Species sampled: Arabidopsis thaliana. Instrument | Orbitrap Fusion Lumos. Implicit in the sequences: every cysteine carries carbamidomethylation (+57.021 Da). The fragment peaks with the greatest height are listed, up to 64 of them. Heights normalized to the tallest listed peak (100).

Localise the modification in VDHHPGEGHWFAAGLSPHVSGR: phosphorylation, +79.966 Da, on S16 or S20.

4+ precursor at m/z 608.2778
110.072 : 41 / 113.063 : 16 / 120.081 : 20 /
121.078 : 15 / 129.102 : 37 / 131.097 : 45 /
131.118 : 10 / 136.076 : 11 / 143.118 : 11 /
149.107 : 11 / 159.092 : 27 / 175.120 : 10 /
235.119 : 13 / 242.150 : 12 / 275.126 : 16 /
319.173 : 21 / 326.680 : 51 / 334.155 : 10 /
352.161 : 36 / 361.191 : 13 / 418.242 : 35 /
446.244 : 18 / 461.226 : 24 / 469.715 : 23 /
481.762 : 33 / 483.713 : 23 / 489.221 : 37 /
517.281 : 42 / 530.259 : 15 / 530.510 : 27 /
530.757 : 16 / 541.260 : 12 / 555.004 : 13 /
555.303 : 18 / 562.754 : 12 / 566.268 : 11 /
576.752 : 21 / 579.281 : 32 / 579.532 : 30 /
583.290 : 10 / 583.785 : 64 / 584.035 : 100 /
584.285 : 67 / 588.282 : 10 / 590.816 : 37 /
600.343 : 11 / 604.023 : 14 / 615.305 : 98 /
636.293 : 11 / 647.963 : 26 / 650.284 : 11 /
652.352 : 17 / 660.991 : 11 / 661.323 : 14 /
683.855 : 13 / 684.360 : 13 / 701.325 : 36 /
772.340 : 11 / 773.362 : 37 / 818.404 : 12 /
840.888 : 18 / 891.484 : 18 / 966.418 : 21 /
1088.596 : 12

Localized to S16: VDHHPGEGHWFAAGLS[Phospho]PHVSGR. Supporting ion data: y3 at 319.173, y6++ at 326.680 and y4 at 418.242. Fit: S16, not S20.

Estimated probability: 99%
Interpreted peaks:
y1 175.12
y3 319.17
y4 418.24
y5 555.30
y6 652.35
y6++ 326.68
y11++ 566.27
y18+++ 647.96
b3 352.16
b4 489.22
b7 772.34
b9 966.42
b9++ 483.71
b10++ 576.75
b11++ 650.28
y7-H3PO4++ 361.19
y9-H3PO4 891.48
y9-H3PO4++ 446.24
y10-H3PO4++ 481.76
y11-H3PO4++ 517.28
y12-H3PO4++ 590.82
y13-H3PO4++ 683.86
b3-H2O 334.16
b16-H3PO4++ 840.89
a4 461.23
precursor-H3PO4++++ 583.79
precursor-NH3++++ 604.02
internal HP 235.12
internal AGL 242.15
internal HH 275.13
imm. H 110.07
imm. F 120.08
imm. W 159.09
precursor-H3PO4++++ M+1 584.04
precursor-H3PO4++++ M+2 584.29
y13-H3PO4++ M+1 684.36